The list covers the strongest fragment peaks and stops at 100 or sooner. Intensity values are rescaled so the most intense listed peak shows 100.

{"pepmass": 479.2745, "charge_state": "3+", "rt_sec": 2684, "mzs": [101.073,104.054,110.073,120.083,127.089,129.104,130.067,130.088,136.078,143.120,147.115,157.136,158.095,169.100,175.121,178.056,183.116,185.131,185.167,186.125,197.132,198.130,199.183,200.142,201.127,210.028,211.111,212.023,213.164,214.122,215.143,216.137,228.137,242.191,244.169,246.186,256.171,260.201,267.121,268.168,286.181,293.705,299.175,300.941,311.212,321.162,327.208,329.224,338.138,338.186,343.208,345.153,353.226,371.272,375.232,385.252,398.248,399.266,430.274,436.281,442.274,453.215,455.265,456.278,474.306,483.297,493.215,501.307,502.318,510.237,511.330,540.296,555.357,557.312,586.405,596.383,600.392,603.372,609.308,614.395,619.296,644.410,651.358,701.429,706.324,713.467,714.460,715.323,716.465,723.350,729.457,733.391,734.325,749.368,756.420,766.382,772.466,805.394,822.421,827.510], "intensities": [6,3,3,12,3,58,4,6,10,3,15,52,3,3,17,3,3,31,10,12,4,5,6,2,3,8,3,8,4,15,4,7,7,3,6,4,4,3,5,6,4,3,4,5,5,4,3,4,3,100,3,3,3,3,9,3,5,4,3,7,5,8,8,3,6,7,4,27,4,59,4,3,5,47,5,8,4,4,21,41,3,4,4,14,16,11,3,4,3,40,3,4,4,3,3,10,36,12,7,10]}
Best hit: SKLTAIVNVGDYR - 0.99
PTMs: none | Calculated mass: 1434.7831 Da | Explained intensity: 58% | Bonds covered: 11 of 12 | Measured neutral mass: 1434.802 Da | Order not shown by the fragments: S1-K2
Peak annotations: 338.186 y2 | 510.237 y4 | 157.136 int(AI-CO) | 614.395 b6 | 723.350 y6 | 185.131 int(AI) | 501.307 b5 | 609.308 y5 | 175.121 y1 | 706.324 y6-NH3 | 214.122 int(VN) | 186.125 int(VN-CO) | 805.394 y7-NH3 | 713.467 b7 | 827.510 b8 | 136.078 imm. Y | 185.167 int(IV-CO) | 596.383 b6-H2O | 453.215 y3 | 483.297 b5-H2O | 216.137 b2 | 822.421 y7 | 268.168 int(LTA-H2O) | 311.212 b3-H2O | 398.248 int(AIVN) | 586.405 a6 | 213.164 int(IV) | 286.181 int(LTA) | 321.162 y2-NH3 | 197.132 int(LT-H2O) | 399.266 int(LTAI) | 329.224 b3 | 493.215 y4-NH3 | 215.143 int(LT) | 242.191 int(KL) | 430.274 b4 | 327.208 int(IVN) | 158.095 y1-NH3 | 385.252 int(TAIV)

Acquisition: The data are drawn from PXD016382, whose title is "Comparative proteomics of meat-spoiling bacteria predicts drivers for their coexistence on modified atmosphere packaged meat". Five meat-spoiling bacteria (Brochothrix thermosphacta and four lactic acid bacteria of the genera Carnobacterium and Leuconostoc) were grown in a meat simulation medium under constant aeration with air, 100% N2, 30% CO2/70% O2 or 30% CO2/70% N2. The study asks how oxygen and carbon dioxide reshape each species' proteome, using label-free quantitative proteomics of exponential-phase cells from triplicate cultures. Recorded for this sample: material: bacterial cells; medium: meat simulation medium; time: exponential growth phase. Peptides were produced with trypsin as the protease. MS2 spectra: HCD, acquired on Q Exactive HF-X.